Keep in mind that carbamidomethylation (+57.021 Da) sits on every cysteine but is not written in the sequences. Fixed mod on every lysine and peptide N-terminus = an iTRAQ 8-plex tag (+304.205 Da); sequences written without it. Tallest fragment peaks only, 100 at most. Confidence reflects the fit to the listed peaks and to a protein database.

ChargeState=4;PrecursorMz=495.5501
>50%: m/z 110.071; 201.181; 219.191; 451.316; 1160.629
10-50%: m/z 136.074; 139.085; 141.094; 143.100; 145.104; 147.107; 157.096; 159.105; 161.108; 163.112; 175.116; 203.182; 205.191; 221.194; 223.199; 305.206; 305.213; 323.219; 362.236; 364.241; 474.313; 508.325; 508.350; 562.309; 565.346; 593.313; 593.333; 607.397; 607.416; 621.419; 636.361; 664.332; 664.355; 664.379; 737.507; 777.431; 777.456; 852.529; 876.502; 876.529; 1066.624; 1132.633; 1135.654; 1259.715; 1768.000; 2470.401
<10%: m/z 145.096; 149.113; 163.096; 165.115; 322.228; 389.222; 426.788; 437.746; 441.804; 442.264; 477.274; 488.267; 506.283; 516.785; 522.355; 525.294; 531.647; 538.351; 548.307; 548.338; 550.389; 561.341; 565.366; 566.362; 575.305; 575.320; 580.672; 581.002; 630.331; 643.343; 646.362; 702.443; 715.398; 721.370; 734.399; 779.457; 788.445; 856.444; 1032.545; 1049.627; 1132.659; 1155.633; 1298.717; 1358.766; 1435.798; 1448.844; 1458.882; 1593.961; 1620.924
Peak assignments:
y1	451.316
b8	1160.629
cleaved tag	305.213
a8	1132.633
b9	1259.715
b1	362.236
y3	621.419
y6++	474.313
b10	1358.766
b7++	516.785
y2	550.389
b11++	715.398
Interpretation: GRLENTGQVVAVK
Match probability: 90%
Modified residues: only the fixed ones
Formula: C72[13C]14H151N25[15N]2O25
Theoretical neutral mass: 1978.1785 Da
Precursor error: -3.6 ppm
Cleavages seen: 7 of 12
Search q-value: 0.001
Measured neutral mass: 1978.171 Da
Stretches of unproven order: R2-G7
Probably co-isolated: GGSSALVVGK [z=3] - b3 506.283, b4 593.313, b5 664.355, b7 876.502

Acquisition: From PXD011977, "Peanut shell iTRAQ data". The sample analysed here came from Arachis hypogaea. Sample conditions: run type: fraction series; material: shell; extract: high-pH reversed-phase peptide fraction; itraq channels: mixed treatment conditions. Cleavage enzyme: trypsin. Instrument used: TripleTOF 5600.